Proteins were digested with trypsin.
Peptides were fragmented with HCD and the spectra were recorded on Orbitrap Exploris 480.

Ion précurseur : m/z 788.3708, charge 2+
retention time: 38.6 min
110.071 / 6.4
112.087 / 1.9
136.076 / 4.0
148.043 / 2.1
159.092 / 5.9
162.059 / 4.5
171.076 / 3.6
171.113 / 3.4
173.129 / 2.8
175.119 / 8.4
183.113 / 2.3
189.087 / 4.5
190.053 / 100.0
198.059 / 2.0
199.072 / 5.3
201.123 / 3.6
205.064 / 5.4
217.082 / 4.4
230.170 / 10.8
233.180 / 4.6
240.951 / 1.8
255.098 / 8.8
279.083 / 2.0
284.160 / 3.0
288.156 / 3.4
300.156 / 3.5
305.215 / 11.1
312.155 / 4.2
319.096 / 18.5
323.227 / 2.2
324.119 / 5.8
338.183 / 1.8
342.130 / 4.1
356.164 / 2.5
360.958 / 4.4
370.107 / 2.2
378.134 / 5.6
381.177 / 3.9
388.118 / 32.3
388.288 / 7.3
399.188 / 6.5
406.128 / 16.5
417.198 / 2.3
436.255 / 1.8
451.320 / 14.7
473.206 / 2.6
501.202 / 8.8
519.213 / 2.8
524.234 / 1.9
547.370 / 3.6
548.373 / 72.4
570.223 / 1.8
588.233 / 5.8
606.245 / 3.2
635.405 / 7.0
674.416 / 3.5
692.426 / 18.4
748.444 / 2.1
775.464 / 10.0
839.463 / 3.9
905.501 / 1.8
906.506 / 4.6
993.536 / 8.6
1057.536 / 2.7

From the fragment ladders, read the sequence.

Since the precursor at m/z 788.3708 has charge 2+, its neutral mass is 1574.727 Da.

y fragments, read from the C-terminus, starting with one water and one proton (19.018):
y1 451.320: +432.302 = K(+304.21)
y2 548.373: +97.053 = P
y3 635.405: +87.032 = S
y4 692.426: +57.021 = G
y5 839.463: +147.037 = M(+15.99)
y7 1057.536: +218.073 = possibly A + M(+15.99), or M + S
From: last y ion; to: whole peptide (MH+); difference: 518.20 = an open gap

Starting from a proton (1.007), the b series reads from the N-terminus:
b1 190.053: +189.046 = M(+15.99) with the terminal +42.01
b2 319.096: +129.043 = E
b3 406.128: +87.032 = S
b4 519.213: +113.085 = L/I
b5 606.245: +87.032 = S

From b 606.245, y 839.463 and the neutral mass: 131.03 = M

The peptide matched here is [Acetyl]-M[Oxidation]ESISMM[Oxidation]GSPK[TMTpro]; its mass is calculated as 1574.731 Da. Caveat: nothing in these steps tells L from I.

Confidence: 0.95
Peak annotations: b1 (190.053) | y2 (548.373) | b3-H2O (388.118) | b2 (319.096) | y4 (692.426) | b3 (406.128) | y1 (451.320) | cleaved tag (305.215) | y5-CH4SO (775.464) | b4-H2O (501.202) | b2-CH4SO (255.098) | y7-CH4SO (993.536) | y3 (635.405) | b5-H2O (588.233) | a3 (378.134) | int(M[Oxidation]G) (205.064) | int(ES-H2O) (199.072) | y6-CH4SO (906.506) | int(ES-CO) (189.087) | a1 (162.059) | int(ES) (217.082) | b3-CH4SO (342.130) | y5 (839.463) | int(SI) (201.123) | y4-H2O (674.416) | int(SIS) (288.156) | b5 (606.245) | b4 (519.213) | int(SI-CO) (173.129) | y7 (1057.536) | int(ESIS) (417.198) | int(SI-H2O) (183.113) | int(MM[Oxidation]) (279.083)